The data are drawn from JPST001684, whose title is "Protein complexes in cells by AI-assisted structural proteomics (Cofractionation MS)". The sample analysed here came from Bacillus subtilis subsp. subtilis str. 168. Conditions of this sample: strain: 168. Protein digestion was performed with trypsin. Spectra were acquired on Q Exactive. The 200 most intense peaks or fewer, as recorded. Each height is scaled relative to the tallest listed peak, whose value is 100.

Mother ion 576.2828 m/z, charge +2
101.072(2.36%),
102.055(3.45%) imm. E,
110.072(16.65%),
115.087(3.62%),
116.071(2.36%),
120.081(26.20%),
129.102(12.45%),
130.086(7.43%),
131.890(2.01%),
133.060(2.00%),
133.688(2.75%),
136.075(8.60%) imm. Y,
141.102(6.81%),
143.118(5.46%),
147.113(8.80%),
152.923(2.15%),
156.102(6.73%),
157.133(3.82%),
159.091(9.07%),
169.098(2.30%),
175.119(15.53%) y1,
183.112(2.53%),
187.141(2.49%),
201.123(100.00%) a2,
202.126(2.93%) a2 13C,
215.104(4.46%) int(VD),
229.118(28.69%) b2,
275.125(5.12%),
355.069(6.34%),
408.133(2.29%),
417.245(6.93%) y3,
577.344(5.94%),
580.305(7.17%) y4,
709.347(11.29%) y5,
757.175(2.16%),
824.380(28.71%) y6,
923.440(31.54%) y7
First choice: DIVDEYLER, almost certain
PTMs: none | Molecular formula: C50H78N12O19 | Theoretical neutral mass: 1150.5506 Da | Share of listed intensity explained: 62% | From protein: Uncharacterized N-acetyltransferase YvbK (yvbK, O32248) | Position in protein: 30-38 | Observed mass: 1150.551 Da | Residues the ladder does not order: D1-I2, L7-E8